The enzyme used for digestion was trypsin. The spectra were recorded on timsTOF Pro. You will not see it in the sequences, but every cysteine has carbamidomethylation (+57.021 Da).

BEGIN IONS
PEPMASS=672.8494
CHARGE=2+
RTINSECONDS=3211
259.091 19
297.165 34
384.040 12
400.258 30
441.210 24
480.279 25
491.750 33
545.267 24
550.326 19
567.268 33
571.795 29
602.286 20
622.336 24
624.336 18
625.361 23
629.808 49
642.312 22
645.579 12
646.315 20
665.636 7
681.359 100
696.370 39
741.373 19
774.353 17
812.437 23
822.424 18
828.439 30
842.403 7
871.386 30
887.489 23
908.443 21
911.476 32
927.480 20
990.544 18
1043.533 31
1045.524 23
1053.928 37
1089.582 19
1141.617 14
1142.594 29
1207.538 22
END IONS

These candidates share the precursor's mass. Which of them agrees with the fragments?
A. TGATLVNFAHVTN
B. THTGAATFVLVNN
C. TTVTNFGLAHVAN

C.

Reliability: confident, 99%
Ions assigned: {"y11(2+)": 571.795, "y12(2+)": 622.336, "y6": 624.336, "b6-H2O": 646.315, "y7": 681.359, "y8": 828.439, "y10": 1043.533, "b11": 1141.617, "y11": 1142.594}